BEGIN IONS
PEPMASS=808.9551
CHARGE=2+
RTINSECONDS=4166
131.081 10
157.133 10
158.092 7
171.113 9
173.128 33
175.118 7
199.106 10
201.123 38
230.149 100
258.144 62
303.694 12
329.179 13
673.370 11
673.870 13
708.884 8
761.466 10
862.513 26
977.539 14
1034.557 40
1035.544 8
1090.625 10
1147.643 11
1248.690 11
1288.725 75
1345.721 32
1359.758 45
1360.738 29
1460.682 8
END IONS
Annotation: a1 = 131.081, y1-17 = 158.092, VA internal = 171.113, y1 = 175.118, PT internal = 199.106, a2 = 230.149, b2 = 258.144, b3 = 329.179, y6 = 761.466, y7 = 862.513, y8 = 977.539, y9 = 1090.625, y11 = 1288.725, y12 = 1359.758
Top candidate: [Carbamidomethyl]-TVAPTLDTFLNVIR (low); alternatively TVAPTLD[Carbamidomethyl]TFLNVIR (very low)
Measured neutral mass: 1615.896 Da

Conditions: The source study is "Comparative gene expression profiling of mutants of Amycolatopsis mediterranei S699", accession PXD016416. The sample comes from Amycolatopsis mediterranei S699. The sample: material: cells. Digestion protease: trypsin. The instrument used was Q Exactive.